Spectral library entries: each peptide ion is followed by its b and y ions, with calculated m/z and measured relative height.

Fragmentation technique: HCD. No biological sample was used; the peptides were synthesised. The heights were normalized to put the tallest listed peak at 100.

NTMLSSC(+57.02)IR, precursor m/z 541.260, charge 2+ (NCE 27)
175.12 6 y1
216.10 52 b2
288.20 2 y2
347.14 23 b3
368.19 1 y6^2+
433.71 4 y7^2+
448.23 6 y3
460.22 7 b4
484.24 2 y8^2+
535.27 25 y4
622.30 100 y5
735.38 97 y6
866.42 81 y7
967.47 2 y8

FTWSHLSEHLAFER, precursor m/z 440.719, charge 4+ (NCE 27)
175.12 22 y1
249.12 18 b2
258.14 1 y6^3+
304.16 4 y2
318.18 4 y5^2+
386.71 15 y6^2+
413.55 32 y10^3+
437.22 2 b11^3+
442.56 25 y11^3+
451.23 45 y3
486.24 2 b12^3+
494.75 20 y8^2+
504.58 68 y12^3+
522.27 97 y4
538.27 87 y13^3+
551.29 32 y9^2+
563.26 9 b9^2+
619.82 36 y10^2+
635.35 40 y5
655.32 2 b11^2+
663.33 100 y11^2+
756.37 6 y12^2+
772.41 9 y6
901.45 3 y7
988.48 17 y8
1101.57 9 y9

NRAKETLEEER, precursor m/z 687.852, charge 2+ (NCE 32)
175.12 55 y1
271.15 20 b2
304.16 100 y2
433.20 25 y3
536.28 12 b9^2+
599.33 18 b5
776.38 24 y6
905.42 17 y7
942.50 28 b8
1033.52 10 y8
1071.54 44 b9
1104.55 38 y9
1200.59 20 b10

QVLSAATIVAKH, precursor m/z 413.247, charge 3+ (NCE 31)
156.08 100 y1
227.64 5 y4^2+
228.13 6 b2
284.17 7 y2
334.71 5 y6^2+
341.22 3 b3
355.21 21 y3
370.23 9 y7^2+
405.75 6 y8^2+
449.26 18 y9^2+
454.28 40 y4
499.29 2 b5
505.80 5 y10^2+
567.36 14 y5
570.32 3 b6
668.41 11 y6
739.45 6 y7
810.48 3 y8
897.52 3 y9

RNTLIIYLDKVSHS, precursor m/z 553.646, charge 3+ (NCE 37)
106.05 13 y1
243.11 19 y2
330.14 25 y3
372.20 21 b3
393.21 3 y7^2+
429.21 7 y4
474.74 6 y8^2+
485.28 55 b4
557.30 13 y5
598.37 100 b5
672.33 25 y6
711.45 59 b6
785.42 24 y7
874.51 21 b7
948.48 13 y8
1102.63 4 b9

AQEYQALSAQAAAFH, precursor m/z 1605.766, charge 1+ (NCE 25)
516.26 24 y5
644.32 30 y6
715.35 33 y7
802.38 65 y8
804.39 18 b7
915.47 27 y9
962.46 21 b9
986.51 26 y10
1090.52 36 b10
1161.55 58 b11
1232.59 57 b12
1277.63 20 y12
1303.63 100 b13
1406.67 16 y13
1450.70 95 b14

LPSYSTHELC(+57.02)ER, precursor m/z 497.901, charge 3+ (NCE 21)
211.14 10 b2
393.69 3 b7^2+
422.19 3 y6^2+
458.21 5 b8^2+
516.23 5 y8^2+
577.28 5 y4
597.76 8 y9^2+
641.28 74 y10^2+
689.81 100 y11^2+
706.32 10 y5

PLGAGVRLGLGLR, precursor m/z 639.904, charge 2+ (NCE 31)
175.12 100 y1
211.14 28 b2
268.17 17 b3
339.20 11 b4
345.22 5 y3
442.30 4 y8^2+
470.81 4 y9^2+
495.29 5 b6
496.31 4 b11^2+
515.33 11 y5
534.84 18 y11^2+
552.85 9 b12^2+
628.41 22 y6
651.39 9 b7
764.48 5 b8
934.58 4 b10
991.60 7 b11
1068.66 5 y11
1104.69 45 b12

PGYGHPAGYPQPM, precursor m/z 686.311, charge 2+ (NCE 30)
150.06 3 y1
155.08 1 b2
247.11 100 y2
450.70 7 b9^2+
472.22 5 y4
499.23 4 b10^2+
512.23 15 b5
563.26 8 b11^2+
609.28 2 b6
680.32 3 b7
737.34 5 b8
860.40 2 y8
900.40 30 b9
997.46 2 y9
1125.51 42 b11

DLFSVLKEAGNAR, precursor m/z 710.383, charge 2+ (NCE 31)
175.12 10 y1
229.12 40 b2
246.16 2 y2
373.20 8 y7^2+
376.19 22 b3
417.22 13 y4
429.74 10 y8^2+
463.22 22 b4
479.28 6 y9^2+
488.26 31 y5
522.79 30 y10^2+
562.29 10 b5
596.33 42 y11^2+
617.30 68 y6
652.87 16 y12^2+
675.37 3 b6
745.40 83 y7
858.48 100 y8
932.51 9 b8
957.55 25 y9
1003.55 4 b9
1044.58 53 y10
1191.65 15 y11

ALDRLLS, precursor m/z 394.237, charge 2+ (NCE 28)
106.05 16 y1
185.13 17 b2
219.13 4 y2
228.63 2 b4^2+
285.17 4 b5^2+
358.72 2 y6^2+
456.26 12 b4
488.32 8 y4
569.34 33 b5
603.35 100 y5
682.42 20 b6
716.43 15 y6

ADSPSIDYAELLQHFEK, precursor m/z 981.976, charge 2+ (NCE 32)
147.11 12 y1
187.07 27 b2
274.10 17 b3
276.16 12 y2
371.16 5 b4
423.22 37 y3
458.19 15 b5
560.28 88 y4
571.27 9 b6
686.30 6 b7
688.34 41 y5
753.39 8 y12^2+
796.90 9 y13^2+
801.43 44 y6
845.43 48 y14^2+
888.94 17 y15^2+
914.51 39 y7
1043.55 51 y8
1049.44 4 b10
1114.59 69 y9
1277.65 65 y10
1392.68 100 y11
1505.76 23 y12
1689.85 6 y14